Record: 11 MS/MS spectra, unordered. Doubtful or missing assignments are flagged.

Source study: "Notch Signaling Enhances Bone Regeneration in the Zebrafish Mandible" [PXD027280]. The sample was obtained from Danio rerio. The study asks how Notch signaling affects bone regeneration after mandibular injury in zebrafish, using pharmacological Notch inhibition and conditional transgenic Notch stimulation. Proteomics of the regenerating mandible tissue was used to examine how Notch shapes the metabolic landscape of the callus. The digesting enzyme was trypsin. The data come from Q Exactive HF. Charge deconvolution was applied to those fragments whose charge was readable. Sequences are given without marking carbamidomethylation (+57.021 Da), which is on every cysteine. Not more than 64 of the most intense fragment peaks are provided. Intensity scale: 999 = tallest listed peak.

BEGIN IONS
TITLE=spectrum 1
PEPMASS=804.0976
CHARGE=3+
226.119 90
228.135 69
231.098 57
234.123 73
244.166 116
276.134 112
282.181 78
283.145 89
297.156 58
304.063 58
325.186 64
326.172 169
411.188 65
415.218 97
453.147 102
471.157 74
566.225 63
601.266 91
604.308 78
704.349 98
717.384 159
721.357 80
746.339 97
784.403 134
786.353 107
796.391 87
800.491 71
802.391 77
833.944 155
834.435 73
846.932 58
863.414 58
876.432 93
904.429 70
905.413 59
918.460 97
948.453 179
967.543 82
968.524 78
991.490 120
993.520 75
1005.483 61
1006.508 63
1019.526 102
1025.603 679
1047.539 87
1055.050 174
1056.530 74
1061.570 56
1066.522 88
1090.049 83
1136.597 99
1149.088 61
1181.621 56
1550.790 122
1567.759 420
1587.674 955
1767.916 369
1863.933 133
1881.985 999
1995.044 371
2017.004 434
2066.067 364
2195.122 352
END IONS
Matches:
- LTEALNTVQEETLHLLQTEAR picked at isotope +1 | high, 90%
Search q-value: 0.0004
Fragment matches:
ion	m/z
b(3)-18	326.172
b(4)	415.218
y(5)	604.308
y(6)	717.384
y(13)^2	784.403
y(14)^2	833.944
b(15)^2	846.932
y(8)	967.543
y(13)-17	1550.790
y(15)	1767.916
y(16)-18	1863.933
y(16)	1881.985
y(17)	1995.044
y(18)	2066.067
y(19)	2195.122

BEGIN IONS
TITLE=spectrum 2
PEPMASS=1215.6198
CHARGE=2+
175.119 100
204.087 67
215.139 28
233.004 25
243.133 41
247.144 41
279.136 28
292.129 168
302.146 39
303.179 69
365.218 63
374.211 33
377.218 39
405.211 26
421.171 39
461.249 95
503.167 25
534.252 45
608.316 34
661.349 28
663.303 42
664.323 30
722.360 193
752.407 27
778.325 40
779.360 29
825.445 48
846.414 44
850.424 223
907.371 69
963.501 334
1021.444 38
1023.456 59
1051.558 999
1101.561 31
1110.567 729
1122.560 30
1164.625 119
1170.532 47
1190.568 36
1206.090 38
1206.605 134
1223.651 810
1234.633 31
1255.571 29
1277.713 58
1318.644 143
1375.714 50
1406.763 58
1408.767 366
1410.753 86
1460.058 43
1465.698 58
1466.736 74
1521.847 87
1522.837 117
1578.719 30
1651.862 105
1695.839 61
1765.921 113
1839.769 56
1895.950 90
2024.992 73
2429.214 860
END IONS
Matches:
- YEGASTIFGPHTLSAYIQRYR | very low, 25%
- EYQELM[+15.9949]N[+0.9840]VKLALDIEIATYR picked at isotope +1 | very low, 15%
Fragment matches for the leading candidate:
ion	m/z
y(1)	175.119
b(4)	421.171
b(14)-18^2	722.360
p-18^2	1206.605

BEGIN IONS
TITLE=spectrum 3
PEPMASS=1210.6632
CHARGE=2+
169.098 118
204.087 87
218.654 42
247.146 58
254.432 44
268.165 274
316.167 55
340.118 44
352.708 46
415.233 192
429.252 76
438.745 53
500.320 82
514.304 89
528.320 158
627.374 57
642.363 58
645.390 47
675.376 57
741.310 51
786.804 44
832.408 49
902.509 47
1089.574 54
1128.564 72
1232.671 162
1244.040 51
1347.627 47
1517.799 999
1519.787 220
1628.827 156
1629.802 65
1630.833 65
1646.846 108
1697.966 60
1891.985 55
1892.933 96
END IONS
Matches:
- LFPAVFVQPTSPNLFQIEFPK picked at isotope +1 | high, 90%
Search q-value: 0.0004
Fragment matches:
ion	m/z
int(PA)	169.098
int(VF)	247.146
int(PAV)	268.165
int(FPA)	316.167
int(FPAV)	415.233
b(4)	429.252
a(5)	500.320
int(PAVFV)	514.304
b(5)	528.320
int(PAVFVQ)	642.363
b(6)	675.376
b(8)	902.509
y(10)	1232.671
y(13)	1517.799
y(14)-17	1628.827
y(16)	1891.985

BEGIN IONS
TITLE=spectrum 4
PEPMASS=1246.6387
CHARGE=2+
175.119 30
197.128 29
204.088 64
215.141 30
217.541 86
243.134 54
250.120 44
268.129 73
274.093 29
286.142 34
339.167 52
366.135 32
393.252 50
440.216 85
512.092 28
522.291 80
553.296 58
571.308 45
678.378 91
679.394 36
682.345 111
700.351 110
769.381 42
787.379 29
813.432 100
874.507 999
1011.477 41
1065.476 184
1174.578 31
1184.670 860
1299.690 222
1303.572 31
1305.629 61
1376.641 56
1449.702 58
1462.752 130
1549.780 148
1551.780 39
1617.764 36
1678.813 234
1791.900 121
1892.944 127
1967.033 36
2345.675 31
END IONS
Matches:
- LEPSTATLESYDPNVPVGVEFVK picked at isotope +1 | very high, 99%
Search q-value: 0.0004
Fragment matches:
ion	m/z
int(VP)	197.128
a(2)	215.141
b(2)	243.134
y(3)	393.252
y(4)	522.291
int(PSTATL)	571.308
y(6)	678.378
b(7)-18	682.345
b(7)	700.351
b(8)	813.432
y(8)	874.507
b(11)-18	1174.578
y(11)	1184.670
y(12)	1299.690
y(13)	1462.752
y(14)	1549.780
b(15)	1617.764
y(15)	1678.813
y(16)	1791.900
y(17)	1892.944

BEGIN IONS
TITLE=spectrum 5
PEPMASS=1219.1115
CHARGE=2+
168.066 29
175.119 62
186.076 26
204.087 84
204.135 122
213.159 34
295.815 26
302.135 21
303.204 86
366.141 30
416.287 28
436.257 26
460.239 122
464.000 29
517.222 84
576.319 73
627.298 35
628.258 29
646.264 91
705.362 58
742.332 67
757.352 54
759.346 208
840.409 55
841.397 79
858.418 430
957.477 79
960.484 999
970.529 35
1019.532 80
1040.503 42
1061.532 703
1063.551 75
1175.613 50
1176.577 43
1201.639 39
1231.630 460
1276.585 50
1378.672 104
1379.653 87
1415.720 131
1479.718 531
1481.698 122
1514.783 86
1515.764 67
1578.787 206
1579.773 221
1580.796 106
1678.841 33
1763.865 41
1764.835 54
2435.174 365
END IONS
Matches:
- VIESSENVVTM[+15.9949]GITPSAECIVGK picked at isotope +1 | very high, 99%
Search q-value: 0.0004
Fragment matches:
ion	m/z
y(2)	204.135
b(2)	213.159
y(3)	303.204
y(4)	416.287
y(5)	576.319
b(6)-18	627.298
y(6)	705.362
b(7)-17	742.332
b(7)	759.346
b(8)-18	840.409
b(8)-17	841.397
b(8)	858.418
y(9)	960.484
y(10)	1061.532
y(12)	1231.630
y(13)	1378.672
y(14)-64	1415.720
y(14)	1479.718
y(15)-64	1514.783
y(15)	1578.787

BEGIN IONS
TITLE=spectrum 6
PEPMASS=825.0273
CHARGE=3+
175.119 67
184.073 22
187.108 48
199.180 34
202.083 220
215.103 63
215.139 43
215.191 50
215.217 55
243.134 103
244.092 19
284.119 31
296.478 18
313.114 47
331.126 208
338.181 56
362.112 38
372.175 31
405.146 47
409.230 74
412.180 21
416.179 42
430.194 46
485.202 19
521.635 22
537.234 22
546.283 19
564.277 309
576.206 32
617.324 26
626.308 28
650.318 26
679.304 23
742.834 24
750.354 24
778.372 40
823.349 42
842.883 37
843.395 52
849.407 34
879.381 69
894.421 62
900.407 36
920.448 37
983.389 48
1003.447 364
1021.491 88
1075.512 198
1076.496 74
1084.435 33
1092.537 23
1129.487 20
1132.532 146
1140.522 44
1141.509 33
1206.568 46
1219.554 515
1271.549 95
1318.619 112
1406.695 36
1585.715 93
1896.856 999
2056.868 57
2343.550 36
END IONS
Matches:
- VDSNCPDVTNVMHPCEAHPHR picked at isotope +1 | very high, 99%
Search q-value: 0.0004
Fragment matches:
ion	m/z
y(1)	175.119
int(SN-18)	184.073
a(2)	187.108
int(SN)	202.083
b(2)	215.103
b(3)-18	284.119
int(SNC)	362.112
int(HPH)	372.175
y(3)	409.230
b(4)	416.179
int(DVTN)	430.194
y(4)	546.283
b(5)	576.206
y(5)	617.324
y(12)^2	742.834
y(14)^2	842.883
y(15)^2	900.407
y(8)	1003.447
b(10)-18	1084.435
y(19)^2	1129.487
y(9)	1140.522
y(10)	1271.549
y(13)	1585.715
y(16)	1896.856
y(17)	2056.868

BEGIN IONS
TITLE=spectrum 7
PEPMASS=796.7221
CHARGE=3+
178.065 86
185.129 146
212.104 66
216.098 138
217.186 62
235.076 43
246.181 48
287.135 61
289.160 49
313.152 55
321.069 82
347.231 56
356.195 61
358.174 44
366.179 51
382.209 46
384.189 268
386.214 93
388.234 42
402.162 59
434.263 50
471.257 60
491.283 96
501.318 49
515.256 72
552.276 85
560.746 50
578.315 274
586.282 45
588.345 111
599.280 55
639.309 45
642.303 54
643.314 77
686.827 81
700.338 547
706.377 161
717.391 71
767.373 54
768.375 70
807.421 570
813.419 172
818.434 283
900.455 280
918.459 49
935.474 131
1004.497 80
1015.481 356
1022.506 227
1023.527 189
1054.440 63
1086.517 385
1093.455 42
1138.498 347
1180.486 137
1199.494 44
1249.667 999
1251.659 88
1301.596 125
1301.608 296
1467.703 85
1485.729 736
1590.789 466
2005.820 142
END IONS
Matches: none found

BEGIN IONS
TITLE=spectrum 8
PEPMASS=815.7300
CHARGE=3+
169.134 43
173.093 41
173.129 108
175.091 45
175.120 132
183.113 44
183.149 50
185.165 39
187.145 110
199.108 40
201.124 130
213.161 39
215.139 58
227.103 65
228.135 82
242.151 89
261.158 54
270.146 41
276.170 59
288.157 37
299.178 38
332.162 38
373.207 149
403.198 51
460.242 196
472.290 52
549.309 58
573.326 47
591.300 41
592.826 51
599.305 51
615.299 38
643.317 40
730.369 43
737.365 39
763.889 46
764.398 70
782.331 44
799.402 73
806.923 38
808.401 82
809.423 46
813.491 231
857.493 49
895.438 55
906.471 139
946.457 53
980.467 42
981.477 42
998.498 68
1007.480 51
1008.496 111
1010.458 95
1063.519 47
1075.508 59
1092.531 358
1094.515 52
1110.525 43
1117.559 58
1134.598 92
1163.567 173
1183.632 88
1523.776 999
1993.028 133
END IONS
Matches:
- ESFKPSSGWSWAGEWFISPEK picked at isotope +3 | high, 90%
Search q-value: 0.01
Fragment matches:
ion	m/z
y(3)	373.207
y(4)	460.242
y(5)	573.326
y(7)	906.471
y(9)-17	1075.508
y(9)	1092.531
y(10)	1163.567

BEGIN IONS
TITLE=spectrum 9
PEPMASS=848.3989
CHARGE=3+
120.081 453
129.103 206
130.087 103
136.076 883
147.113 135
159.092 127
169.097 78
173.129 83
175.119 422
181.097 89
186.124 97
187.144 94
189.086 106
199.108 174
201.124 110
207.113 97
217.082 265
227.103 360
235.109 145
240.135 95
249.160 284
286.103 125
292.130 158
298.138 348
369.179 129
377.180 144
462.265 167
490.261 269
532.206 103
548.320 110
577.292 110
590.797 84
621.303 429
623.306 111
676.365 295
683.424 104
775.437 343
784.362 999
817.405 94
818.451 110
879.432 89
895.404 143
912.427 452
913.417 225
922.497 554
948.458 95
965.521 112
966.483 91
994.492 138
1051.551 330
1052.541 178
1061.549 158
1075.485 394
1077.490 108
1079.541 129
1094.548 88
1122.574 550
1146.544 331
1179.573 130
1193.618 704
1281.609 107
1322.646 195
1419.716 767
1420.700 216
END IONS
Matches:
- SEAPPHIFSISDNAYQYMLSDR picked at isotope +2 | very high, 98%
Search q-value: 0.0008
Fragment matches:
ion	m/z
F immonium	120.081
Y immonium	136.076
y(1)	175.119
a(2)	189.086
b(2)	217.082
int(EAP)	298.138
y(3)	377.180
y(4)	490.261
y(5)	621.303
y(6)	784.362
b(8)	879.432
y(7)-17	895.404
y(7)	912.427
b(9)-18	948.458
b(9)	966.483
a(10)	1051.551
b(10)-18	1061.549
y(8)	1075.485
b(10)	1079.541
y(9)	1146.544
b(12)	1281.609

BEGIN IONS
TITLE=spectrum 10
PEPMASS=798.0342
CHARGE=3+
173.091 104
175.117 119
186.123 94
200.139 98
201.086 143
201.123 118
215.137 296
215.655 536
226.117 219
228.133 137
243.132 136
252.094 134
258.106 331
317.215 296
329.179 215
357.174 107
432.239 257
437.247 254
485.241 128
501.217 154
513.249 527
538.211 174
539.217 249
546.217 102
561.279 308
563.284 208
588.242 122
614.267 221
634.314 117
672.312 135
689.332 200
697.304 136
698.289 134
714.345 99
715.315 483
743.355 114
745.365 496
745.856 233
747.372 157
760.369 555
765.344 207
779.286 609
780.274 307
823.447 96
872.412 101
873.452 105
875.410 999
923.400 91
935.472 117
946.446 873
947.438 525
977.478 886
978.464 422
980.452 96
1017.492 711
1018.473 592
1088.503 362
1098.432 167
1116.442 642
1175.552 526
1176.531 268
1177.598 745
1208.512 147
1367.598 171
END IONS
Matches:
- AEGVQETPCSGVSAAADAQEN[+0.9840]GLK picked at isotope +2 | moderate, 75%
Fragment matches:
ion	m/z
a(2)	173.091
int(VQ-28)	200.139
b(2)	201.086
int(VQ)	228.133
b(3)	258.106
y(3)	317.215
a(4)	329.179
b(4)	357.174
y(4)	432.239
b(5)	485.241
y(5)	561.279
int(PCSGVS)	588.242
b(6)	614.267
y(6)-17	672.312
y(6)	689.332
b(7)-18	697.304
b(7)-17	698.289
b(7)	715.315
y(7)-17	743.355
y(7)	760.369
y(8)	875.410
y(9)	946.446
y(10)	1017.492
y(11)	1088.503
b(11)-18	1098.432
b(11)	1116.442
y(12)	1175.552

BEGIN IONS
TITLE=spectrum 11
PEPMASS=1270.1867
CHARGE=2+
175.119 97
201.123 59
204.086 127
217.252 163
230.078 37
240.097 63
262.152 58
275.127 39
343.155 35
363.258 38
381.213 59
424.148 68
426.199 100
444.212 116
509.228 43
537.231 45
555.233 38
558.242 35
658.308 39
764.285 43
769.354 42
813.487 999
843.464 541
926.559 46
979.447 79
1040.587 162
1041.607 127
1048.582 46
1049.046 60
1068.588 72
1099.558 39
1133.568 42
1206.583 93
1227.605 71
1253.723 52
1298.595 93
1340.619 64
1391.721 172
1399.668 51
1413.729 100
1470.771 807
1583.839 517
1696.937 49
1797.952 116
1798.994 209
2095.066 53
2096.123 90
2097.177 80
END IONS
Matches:
- DGGLTPSITILGCNVNIPSEVIIR picked at isotope +1 | very high, 99%
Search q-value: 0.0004
Fragment matches:
ion	m/z
y(1)	175.119
int(SI)	201.123
b(3)	230.078
b(4)	343.155
b(5)-18	426.199
b(5)	444.212
y(7)	813.487
y(8)	926.559
b(11)	1068.588
y(11)	1253.723
b(14)	1399.668
y(12)	1413.729
y(13)	1470.771
y(14)	1583.839
y(15)	1696.937